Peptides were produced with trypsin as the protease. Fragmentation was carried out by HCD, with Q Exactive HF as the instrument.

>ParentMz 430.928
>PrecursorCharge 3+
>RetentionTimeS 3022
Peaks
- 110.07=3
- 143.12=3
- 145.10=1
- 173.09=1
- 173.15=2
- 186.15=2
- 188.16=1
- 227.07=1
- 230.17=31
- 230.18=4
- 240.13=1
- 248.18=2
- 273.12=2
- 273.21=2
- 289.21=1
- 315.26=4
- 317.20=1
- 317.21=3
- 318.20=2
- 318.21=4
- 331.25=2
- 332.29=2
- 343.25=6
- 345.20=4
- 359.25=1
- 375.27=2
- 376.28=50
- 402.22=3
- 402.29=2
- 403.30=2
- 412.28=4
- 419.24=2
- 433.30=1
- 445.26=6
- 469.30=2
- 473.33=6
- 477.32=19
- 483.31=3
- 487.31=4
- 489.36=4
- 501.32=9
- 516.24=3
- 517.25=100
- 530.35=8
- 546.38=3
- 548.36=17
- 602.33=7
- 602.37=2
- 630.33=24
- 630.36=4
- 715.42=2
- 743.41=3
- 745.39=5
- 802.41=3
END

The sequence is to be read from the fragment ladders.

The 3+ precursor at m/z 430.928 corresponds to a neutral mass of 1289.762 Da.

y series, read from the C-terminus, beginning at water plus a proton (19.018):
y1 376.28: +357.26 = K(+229.16)
y2 477.32: +101.04 = T
y3 548.36: +71.04 = A
From the final y ion to the whole peptide (MH+): 742.41 = a stretch that the mass alone does not identify

b-ion series, N-terminus onward, starting at 1.007 (a proton):
b1 345.20: +344.19 = D with the terminal +229.16
b2 402.22: +57.02 = G
b3 517.25: +115.03 = D
b4 630.33: +113.08 = L/I
b5 743.41: +113.08 = L/I
(MH+ - H2O) less the final b ion: 529.35 = a stretch that the mass alone does not identify

Match = (tmt)-DGDLIATK(tmt), mass (calc.) = 1289.760 Da. The ladders do not distinguish L from I.

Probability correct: 99%
Fragment annotation:
517.25: b3
376.28: y1
230.17: intact tag
630.33: b4
477.32: y2
548.36: y3
530.35: y3-H2O
602.33: a4
345.20: b1
402.22: b2
743.41: b5
715.42: a5
145.10: internal AT-CO
317.20: a1
359.25: y1-NH3
173.09: internal AT